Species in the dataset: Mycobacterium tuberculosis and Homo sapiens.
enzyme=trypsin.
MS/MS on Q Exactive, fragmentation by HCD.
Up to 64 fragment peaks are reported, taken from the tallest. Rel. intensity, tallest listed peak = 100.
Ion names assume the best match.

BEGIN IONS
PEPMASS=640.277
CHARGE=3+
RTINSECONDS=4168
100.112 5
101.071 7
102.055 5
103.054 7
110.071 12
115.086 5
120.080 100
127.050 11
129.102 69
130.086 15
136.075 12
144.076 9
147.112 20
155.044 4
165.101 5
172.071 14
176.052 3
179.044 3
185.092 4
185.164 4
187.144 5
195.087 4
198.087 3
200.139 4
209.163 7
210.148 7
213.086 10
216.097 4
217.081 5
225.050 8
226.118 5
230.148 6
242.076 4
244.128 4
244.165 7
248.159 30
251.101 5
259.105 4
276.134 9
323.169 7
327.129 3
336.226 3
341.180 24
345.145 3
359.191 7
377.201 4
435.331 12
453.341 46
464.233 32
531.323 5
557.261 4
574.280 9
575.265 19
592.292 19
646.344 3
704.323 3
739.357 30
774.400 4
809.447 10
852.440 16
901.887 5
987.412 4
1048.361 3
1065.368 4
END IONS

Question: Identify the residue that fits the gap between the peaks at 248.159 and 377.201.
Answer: It works out to 129.042, which fits glutamate (E) (residue mass 129.043).

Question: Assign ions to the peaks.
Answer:
y1: 147.112
y2: 248.159
y3: 377.201
y4: 464.233
y5: 592.292
y6: 739.357
y7: 852.440
b2: 172.071
b3: 259.105
y1-H2O: 129.102
y1-NH3: 130.086
y2-H2O: 230.148
y3-H2O: 359.191
y5-H2O: 574.280
y5-NH3: 575.265
b2-NH3: 155.044
b3-NH3: 242.076
a2: 144.076
internal PD-CO: 185.092
internal QS-H2O: 198.087
internal PD: 213.086
internal QS: 216.097
internal SE: 217.081
internal DK: 244.128
internal FQ: 276.134
internal PDK: 341.180
immonium Q: 101.071
immonium E: 102.055
immonium F: 120.080

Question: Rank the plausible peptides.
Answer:
  NGSDCPDKFCLFQSETK - 0.99

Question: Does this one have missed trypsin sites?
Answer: The number of missed sites is 1: after K8.

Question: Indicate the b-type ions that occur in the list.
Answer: b2 and b3.

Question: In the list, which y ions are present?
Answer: y1, y2, y3, y4, y5, y6 and y7.

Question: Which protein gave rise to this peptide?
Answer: Lactotransferrin (LTF, P02788, Homo sapiens), residues 642 to 658.